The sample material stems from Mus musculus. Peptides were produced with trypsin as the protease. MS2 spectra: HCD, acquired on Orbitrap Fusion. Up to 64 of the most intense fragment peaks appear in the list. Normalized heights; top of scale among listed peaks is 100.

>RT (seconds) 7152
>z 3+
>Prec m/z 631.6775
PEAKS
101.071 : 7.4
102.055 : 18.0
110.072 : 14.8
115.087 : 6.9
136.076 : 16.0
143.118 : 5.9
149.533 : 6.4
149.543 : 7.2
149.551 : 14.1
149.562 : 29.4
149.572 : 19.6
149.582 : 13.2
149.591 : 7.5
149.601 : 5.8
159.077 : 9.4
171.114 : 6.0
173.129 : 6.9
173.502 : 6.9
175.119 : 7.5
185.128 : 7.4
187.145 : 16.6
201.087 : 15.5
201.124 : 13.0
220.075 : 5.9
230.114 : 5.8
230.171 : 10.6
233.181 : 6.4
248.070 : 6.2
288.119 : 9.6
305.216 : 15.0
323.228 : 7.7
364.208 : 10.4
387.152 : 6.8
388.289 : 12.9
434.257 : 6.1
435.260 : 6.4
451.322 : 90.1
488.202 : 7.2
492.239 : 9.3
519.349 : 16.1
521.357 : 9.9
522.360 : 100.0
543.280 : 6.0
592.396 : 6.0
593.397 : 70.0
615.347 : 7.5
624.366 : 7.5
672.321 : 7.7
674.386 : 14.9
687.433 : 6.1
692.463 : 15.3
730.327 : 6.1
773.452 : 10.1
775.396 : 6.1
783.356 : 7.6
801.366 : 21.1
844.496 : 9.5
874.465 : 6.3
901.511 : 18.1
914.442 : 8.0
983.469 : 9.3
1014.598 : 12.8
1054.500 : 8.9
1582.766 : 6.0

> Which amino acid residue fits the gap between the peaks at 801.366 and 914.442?
Subtraction gives 113.076, which matches the residue mass of leucine or isoleucine (L/I) (113.084).

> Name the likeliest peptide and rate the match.
LAETQEEISAEVAAK(tmtpro)
Confidence in the match: 0.99
Could also be: none close

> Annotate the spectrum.
imm. Q at 101.071, imm. E at 102.055, int VA-CO at 143.118, int SA at 159.077, int VA at 171.114, int IS-CO at 173.129, b2 at 185.128, int AE at 201.087, int IS at 201.124, int TQ at 230.114, int SAE at 288.119, intact tag at 305.216, int QEE at 387.152, y1 at 451.322, int ETQE at 488.202, y2 at 522.360, b5 at 543.280, y3 at 593.397, b6 at 672.321, y4 at 692.463, b7-H2O at 783.356, b7 at 801.366, b8 at 914.442, b9-H2O at 983.469, b10-H2O at 1054.500

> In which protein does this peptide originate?
Putative RNA-binding protein Luc7-like 2 (Luc7l2, Q7TNC4), residues 108 to 122.

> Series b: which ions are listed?
b2, b5, b6, b7 and b8.